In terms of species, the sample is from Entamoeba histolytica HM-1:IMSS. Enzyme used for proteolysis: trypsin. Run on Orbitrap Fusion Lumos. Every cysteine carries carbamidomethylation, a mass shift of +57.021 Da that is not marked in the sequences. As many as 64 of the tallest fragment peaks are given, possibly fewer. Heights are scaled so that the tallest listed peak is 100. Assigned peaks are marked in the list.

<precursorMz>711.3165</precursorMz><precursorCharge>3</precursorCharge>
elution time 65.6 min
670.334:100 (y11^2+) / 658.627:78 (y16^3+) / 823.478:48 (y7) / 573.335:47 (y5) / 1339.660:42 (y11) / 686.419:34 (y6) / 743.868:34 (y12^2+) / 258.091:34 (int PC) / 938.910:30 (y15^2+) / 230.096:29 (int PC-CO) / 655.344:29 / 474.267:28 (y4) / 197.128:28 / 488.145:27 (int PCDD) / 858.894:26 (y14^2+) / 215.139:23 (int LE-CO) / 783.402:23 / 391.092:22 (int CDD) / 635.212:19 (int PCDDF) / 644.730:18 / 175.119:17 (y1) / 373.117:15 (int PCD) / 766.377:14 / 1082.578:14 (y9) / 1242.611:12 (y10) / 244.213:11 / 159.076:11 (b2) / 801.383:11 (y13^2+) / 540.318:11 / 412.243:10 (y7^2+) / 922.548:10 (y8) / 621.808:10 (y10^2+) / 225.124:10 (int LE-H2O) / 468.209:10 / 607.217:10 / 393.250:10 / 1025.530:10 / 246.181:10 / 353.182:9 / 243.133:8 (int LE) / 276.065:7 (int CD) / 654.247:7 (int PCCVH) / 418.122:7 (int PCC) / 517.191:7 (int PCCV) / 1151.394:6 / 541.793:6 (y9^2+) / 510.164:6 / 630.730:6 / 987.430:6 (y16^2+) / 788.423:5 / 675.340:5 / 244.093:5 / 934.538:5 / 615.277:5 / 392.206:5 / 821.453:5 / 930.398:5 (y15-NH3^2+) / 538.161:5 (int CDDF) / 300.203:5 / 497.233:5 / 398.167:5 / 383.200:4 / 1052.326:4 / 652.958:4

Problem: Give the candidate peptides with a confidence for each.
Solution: SAPCDDFPCCVHIVGLER (prob. 99%)